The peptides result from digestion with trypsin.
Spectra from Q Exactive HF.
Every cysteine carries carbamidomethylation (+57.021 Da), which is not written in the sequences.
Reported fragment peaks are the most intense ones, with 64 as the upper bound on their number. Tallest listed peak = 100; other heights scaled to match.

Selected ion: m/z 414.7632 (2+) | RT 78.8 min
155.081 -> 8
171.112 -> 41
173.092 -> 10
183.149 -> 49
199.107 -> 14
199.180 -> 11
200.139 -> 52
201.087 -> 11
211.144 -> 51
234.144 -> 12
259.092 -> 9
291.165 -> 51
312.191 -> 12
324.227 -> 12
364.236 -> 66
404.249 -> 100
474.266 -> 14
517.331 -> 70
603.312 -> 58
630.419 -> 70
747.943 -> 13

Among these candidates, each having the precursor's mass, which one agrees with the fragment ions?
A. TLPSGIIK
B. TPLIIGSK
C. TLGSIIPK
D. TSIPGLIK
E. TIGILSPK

Pick B, TPLIIGSK. The counts of b and y ions that match are 3 for A, 8 for B, 1 for C, 1 for D and 1 for E.

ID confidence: firm, 99%
Ions assigned:
404.249	y4
517.331	y5
630.419	y6
364.236	y7++
211.144	int PL
291.165	y3
183.149	int PL-CO
171.112	a2
199.107	b2
234.144	y2
312.191	b3
324.227	int PLI